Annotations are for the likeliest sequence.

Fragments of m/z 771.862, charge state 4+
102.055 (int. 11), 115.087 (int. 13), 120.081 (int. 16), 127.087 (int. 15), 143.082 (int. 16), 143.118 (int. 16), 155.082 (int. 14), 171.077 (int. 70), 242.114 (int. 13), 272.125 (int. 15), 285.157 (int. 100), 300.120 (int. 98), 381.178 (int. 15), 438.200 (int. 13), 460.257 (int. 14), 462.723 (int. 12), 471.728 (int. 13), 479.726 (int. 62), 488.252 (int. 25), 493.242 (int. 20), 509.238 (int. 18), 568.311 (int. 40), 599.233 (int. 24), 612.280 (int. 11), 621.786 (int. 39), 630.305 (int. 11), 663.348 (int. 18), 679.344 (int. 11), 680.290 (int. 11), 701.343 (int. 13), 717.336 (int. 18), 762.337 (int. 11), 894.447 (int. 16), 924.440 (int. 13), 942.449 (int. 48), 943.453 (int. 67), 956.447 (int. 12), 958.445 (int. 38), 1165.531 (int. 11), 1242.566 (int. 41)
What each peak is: no assignments
Top hit: none found
Observed mass: 3083.419 Da

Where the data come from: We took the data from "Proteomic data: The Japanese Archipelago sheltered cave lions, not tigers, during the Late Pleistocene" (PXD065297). Conditions of this sample: organism: Panthera leo; material: bone; setting: modern museum specimen; extract: ammonium bicarbonate extraction, trypsin digestion. Proteins were proteolysed with trypsin. Peptides were fragmented with HCD and the spectra were recorded on Orbitrap Exploris 480.